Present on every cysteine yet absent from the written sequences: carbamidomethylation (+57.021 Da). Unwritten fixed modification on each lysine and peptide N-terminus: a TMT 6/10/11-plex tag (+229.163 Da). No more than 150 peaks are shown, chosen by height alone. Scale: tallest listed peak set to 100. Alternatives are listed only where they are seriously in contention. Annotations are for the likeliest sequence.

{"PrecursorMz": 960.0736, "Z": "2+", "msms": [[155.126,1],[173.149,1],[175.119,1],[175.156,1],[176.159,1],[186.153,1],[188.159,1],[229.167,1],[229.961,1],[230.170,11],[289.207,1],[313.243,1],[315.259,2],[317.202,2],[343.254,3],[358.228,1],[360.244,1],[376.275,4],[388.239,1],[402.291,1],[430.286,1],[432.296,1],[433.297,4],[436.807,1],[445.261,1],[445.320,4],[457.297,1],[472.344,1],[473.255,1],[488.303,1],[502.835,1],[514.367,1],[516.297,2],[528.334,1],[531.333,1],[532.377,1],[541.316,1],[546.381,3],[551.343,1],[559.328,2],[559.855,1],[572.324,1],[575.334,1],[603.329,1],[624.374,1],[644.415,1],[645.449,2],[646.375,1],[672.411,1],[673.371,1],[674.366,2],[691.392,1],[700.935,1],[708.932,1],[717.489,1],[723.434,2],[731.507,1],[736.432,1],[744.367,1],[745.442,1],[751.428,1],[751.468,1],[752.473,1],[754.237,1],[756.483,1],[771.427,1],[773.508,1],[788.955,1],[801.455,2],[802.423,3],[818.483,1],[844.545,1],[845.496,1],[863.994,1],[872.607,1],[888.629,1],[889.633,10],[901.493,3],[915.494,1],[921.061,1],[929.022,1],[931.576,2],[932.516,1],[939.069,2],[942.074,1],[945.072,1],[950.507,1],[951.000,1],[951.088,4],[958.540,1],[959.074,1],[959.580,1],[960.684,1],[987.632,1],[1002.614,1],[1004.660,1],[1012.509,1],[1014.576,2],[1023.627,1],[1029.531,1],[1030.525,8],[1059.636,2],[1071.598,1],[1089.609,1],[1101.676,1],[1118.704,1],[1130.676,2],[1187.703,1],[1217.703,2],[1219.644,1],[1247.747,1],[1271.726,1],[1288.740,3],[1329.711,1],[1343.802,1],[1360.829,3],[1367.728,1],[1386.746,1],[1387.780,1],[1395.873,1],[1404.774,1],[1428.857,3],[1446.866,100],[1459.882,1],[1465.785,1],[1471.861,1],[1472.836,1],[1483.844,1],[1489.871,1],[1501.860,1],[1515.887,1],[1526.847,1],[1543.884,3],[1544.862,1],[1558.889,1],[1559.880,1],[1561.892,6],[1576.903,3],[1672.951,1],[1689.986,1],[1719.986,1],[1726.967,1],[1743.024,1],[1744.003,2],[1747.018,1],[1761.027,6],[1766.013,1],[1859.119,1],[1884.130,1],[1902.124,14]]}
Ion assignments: 230.170: tag ion; 315.259: a1; 343.254: b1; 376.275: y1; 402.291: a2; 430.286: b2; 514.367: y2-H2O; 531.333: a3; 532.377: y2; 541.316: b3-H2O; 551.343: y5-NH3 2+; 559.328: b3; 559.855: y5 2+; 624.374: y6 2+; 644.415: a4; 672.411: b4; 736.432: y8-H2O 2+; 745.442: y8 2+; 788.955: y9 2+; 801.455: b5; 872.607: y3-NH3; 889.633: y3; 915.494: b6; 987.632: y4-NH3; 1004.660: y4; 1012.509: b7-H2O; 1030.525: b7; 1101.676: y5-NH3; 1118.704: y5; 1247.747: y6; 1343.802: y7-NH3; 1360.829: y7; 1387.780: b8; 1471.861: y8-H2O; 1472.836: y8-NH3; 1489.871: y8; 1515.887: a9; 1526.847: b9-NH3; 1543.884: b9; 1558.889: y9-H2O; 1559.880: y9-NH3; 1576.903: y9
Plausible peptides:
* ISELENDKRK	0.90
Modifications: only the fixed ones | Molecular formula: C75[13C]12H150N19[15N]3O25 | Precursor error: -6.8 ppm | Explained intensity: 24% | Backbone bonds with an ion: 9 of 9 | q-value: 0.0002 | From protein: ATP-dependent Clp protease ATP-binding subunit ClpL (clpL, Q99R88) | Position in protein: 339-348 | Organism: Staphylococcus aureus | Order not shown by the fragments: none

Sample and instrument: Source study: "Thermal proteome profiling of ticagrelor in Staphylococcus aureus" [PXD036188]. Organism: Staphylococcus aureus. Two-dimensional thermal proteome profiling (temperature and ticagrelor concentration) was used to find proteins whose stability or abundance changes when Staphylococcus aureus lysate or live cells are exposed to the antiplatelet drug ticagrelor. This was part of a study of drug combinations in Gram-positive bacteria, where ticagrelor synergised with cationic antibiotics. Protein cleavage by trypsin. The instrument in this experiment was Q Exactive.